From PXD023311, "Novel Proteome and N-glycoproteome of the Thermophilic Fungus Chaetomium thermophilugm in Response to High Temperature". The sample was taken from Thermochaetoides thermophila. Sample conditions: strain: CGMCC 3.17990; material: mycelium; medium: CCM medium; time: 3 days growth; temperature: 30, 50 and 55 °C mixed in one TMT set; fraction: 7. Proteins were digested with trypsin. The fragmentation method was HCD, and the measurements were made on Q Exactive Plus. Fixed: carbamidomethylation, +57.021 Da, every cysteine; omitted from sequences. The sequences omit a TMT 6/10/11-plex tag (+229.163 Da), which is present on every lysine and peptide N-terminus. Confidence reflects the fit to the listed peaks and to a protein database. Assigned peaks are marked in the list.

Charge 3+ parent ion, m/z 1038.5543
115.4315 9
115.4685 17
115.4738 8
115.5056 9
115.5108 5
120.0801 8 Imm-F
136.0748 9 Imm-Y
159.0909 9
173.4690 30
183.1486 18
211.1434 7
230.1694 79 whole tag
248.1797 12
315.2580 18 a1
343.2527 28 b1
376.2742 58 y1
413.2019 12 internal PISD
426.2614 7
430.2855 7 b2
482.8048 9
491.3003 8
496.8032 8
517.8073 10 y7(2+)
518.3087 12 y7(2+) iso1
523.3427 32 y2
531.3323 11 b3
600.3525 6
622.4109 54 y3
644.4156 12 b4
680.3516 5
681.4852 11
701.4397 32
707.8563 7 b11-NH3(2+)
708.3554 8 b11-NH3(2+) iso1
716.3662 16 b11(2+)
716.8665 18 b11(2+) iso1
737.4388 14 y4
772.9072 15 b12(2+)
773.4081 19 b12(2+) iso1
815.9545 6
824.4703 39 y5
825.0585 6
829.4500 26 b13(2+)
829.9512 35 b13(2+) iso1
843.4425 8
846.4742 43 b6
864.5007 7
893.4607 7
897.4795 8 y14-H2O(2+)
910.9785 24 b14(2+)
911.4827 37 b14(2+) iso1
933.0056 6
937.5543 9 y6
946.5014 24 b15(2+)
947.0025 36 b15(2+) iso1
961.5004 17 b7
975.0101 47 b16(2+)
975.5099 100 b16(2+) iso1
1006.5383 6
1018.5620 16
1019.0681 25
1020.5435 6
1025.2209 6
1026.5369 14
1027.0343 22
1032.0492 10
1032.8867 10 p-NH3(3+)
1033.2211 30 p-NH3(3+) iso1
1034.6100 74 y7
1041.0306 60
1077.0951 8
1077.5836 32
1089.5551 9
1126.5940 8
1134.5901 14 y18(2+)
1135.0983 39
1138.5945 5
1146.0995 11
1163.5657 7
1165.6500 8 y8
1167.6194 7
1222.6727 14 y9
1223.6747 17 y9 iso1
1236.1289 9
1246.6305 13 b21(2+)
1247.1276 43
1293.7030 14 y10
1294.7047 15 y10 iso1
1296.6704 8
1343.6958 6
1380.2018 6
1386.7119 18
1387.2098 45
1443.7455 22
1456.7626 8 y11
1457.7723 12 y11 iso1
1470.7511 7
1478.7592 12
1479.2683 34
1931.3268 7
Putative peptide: ISTISDDRGQELLYAGMPISDVFK - very high, 99%
Theoretical neutral mass: 3112.6520 Da
Error: -3.5 ppm
Matched intensity: 60%
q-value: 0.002
Species: Chaetomium thermophilum
Measured neutral mass: 3112.641 Da
Termini: one end was not made by the enzyme
Order not shown by the fragments: S5-D6, R8-E11